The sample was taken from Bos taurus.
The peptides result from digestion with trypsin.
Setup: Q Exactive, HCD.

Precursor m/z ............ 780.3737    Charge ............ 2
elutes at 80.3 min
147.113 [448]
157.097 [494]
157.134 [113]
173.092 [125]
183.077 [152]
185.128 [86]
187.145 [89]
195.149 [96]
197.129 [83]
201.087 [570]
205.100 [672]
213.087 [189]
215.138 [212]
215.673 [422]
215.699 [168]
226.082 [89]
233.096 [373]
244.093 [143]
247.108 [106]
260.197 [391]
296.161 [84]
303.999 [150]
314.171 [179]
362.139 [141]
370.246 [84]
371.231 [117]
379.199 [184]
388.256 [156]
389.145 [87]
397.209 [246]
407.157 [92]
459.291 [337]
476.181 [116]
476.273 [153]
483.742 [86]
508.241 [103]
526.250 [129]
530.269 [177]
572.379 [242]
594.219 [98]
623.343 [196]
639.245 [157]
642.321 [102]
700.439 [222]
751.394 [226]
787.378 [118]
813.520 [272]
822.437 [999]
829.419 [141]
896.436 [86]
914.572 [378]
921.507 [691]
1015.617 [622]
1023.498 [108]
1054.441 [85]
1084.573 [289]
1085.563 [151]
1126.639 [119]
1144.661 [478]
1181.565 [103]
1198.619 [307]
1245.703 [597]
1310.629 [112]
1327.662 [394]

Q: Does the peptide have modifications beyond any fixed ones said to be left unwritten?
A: No reportable modification.

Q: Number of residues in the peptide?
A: 13 residues long.

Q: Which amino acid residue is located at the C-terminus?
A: Lysine, symbol K.

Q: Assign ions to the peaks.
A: 147.11: y(1); 260.20: y(2); 476.27: y(4); 623.34: y(5); 751.39: y(6); 822.44: y(7); 921.51: y(8); 1084.57: y(9); 1198.62: y(10); 1327.66: y(11); 233.10: b(2); 362.14: b(3); 476.18: b(4); 639.25: b(5); 371.23: y(3)-H2O; 1310.63: y(11)-NH3; 205.10: a(2); 389.15: internal ENY-H2O; 407.16: internal ENY

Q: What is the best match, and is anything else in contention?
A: TMENYVAQFSEIK
Probability correct: 0.99
Further peaks fit a co-eluting peptide: EALTETTLQLAQLK (2+), giving 201.09: b(2); 314.17: b(3); 388.26: y(3); 459.29: y(4); 572.38: y(5); 700.44: y(6); 813.52: y(7); 914.57: y(8); 1015.62: y(9); 1144.66: y(10); 1245.70: y(11)